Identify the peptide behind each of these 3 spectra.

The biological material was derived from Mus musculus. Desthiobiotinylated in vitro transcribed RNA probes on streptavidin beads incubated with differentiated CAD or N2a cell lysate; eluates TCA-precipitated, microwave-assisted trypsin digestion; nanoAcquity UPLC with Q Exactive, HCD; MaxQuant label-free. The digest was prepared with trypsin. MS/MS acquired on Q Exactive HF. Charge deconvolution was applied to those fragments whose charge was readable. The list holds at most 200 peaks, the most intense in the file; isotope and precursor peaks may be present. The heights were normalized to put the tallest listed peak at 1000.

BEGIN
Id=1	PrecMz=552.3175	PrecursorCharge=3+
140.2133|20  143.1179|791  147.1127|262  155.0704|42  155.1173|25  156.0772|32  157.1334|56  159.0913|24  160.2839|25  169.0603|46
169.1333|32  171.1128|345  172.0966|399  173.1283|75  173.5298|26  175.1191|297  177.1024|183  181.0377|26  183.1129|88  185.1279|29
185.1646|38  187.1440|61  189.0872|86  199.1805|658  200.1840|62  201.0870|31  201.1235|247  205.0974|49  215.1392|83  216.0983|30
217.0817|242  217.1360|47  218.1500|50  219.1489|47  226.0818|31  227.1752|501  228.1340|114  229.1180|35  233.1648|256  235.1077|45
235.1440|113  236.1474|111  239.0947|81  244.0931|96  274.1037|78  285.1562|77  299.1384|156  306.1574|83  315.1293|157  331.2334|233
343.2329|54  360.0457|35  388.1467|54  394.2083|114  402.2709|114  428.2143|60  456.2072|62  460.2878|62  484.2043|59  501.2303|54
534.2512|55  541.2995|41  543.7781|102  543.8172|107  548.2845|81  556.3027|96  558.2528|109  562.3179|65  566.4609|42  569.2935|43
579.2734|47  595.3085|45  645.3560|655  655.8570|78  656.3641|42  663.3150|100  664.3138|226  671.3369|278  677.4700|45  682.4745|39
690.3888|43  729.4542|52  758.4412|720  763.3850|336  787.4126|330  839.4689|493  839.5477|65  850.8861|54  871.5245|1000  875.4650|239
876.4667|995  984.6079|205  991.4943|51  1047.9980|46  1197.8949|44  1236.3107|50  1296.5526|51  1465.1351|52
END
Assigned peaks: 147.1127 = y1 +K, 218.1500 = y2 +A, 331.2334 = y3 +L, 402.2709 = y4 +A, 645.3560 = y6 +NE, 758.4412 = y7 +L, 871.5245 = y8 +L, 984.6079 = y9 +L, 171.1128 = b2 +AV, 558.2528 = b6, 671.3369 = b7 +L, 201.1235 = y2-NH3, 143.1179 = a2, 274.1037 = internal-SEG, 285.1562 = internal-GNL, 315.1293 = internal-NEA, 388.1467 = internal-SEGN, 428.2143 = internal-LNEA
Peptide call: AVSEGNLLLLNEALAK
Confidence: 0.98
Other possibilities: -
Precursor error: +0.3 ppm
Matched intensity: 37%
Protein: PCI domain-containing protein 2 (Pcid2, Q8BFV2)
Observed mass: 1653.931 Da

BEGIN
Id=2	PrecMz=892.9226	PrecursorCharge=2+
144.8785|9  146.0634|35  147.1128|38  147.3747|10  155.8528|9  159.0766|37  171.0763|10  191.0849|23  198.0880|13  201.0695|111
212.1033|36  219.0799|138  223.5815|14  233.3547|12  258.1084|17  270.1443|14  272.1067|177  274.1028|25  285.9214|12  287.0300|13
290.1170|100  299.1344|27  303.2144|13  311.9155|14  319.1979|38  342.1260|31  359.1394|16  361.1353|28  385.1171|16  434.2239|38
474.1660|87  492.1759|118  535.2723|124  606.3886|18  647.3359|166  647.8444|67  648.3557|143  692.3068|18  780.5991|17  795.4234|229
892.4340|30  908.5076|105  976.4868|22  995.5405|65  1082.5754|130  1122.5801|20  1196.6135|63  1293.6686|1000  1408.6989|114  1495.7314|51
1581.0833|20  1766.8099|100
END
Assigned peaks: 147.1128 = y1 +K, 319.1979 = y3 +TA, 434.2239 = y4 +D, 535.2723 = y5 +T, 648.3557 = y6 +L, 795.4234 = y7 +F, 908.5076 = y8 +I, 995.5405 = y9 +S, 1082.5754 = y10 +S, 1196.6135 = y11 +N, 1293.6686 = y12 +P, 647.3359 = y12(2+), 1408.6989 = y13 +D, 1495.7314 = y14 +S, 219.0799 = b2 +MS, 290.1170 = b3 +A, 492.1759 = b5 +SD, 201.0695 = b2-H2O, 272.1067 = b3-H2O, 359.1394 = b4-H2O, 474.1660 = b5-H2O, 191.0849 = a2, 159.0766 = internal-SA, 212.1033 = internal-PN, 274.1028 = internal-ASD, 299.1344 = internal-PNS, 361.1353 = internal-SASD
Peptide call: MSASDPNSSIFLTDTAK
Confidence: 0.99
Other possibilities: -
Precursor error: +0.5 ppm
Matched intensity: 85%
Protein: Tryptophan--tRNA ligase, cytoplasmic (Wars1, P32921)
Observed mass: 1783.831 Da

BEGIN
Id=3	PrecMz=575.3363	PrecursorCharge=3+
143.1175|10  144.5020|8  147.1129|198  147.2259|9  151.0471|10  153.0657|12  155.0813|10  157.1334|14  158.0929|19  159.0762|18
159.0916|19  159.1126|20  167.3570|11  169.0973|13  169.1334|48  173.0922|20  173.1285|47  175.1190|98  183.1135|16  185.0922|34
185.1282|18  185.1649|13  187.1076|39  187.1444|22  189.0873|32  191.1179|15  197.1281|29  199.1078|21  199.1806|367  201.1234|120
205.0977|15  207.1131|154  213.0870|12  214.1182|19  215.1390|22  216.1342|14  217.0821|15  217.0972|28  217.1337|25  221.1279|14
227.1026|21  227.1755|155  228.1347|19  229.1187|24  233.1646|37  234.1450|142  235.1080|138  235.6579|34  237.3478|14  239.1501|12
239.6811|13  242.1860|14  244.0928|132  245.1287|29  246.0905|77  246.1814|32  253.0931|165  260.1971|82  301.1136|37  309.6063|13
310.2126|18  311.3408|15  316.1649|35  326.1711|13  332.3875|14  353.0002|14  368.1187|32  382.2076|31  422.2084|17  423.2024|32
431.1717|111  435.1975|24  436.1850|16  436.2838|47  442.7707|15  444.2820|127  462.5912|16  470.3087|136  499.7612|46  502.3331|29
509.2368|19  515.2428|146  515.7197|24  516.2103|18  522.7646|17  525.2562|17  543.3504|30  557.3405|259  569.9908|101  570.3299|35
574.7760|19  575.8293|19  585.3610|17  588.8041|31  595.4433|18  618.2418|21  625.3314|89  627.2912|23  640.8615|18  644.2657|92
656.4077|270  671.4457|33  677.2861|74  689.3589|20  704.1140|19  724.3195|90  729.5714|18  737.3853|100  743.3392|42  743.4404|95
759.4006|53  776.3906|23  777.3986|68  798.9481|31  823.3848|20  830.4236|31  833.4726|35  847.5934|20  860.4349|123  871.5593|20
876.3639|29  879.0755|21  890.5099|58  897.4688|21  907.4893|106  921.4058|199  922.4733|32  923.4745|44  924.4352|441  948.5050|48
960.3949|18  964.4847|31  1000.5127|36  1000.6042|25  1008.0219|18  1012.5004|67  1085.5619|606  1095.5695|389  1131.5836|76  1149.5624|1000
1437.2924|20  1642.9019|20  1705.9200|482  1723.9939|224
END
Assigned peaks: 147.1129 = y1 +K, 234.1450 = y2 +S, 444.2820 = y4 +PL, 543.3504 = y5 +V, 671.4457 = y6 +K, 871.5593 = y8 +TV, 436.2838 = y8(2+), 1000.6042 = y9 +E, 625.3314 = b6, 640.8615 = b12(2+), 216.1342 = y2-H2O, 509.2368 = b5-NH3, 1723.9939 = parent
Peptide call: KENGPVVETVKVPLSK
Confidence: 0.90
Other possibilities: -
Precursor error: -0.5 ppm
Matched intensity: 10%
Protein: Polyribonucleotide nucleotidyltransferase 1, mitochondrial (Pnpt1, Q8K1R3)
Observed mass: 1722.987 Da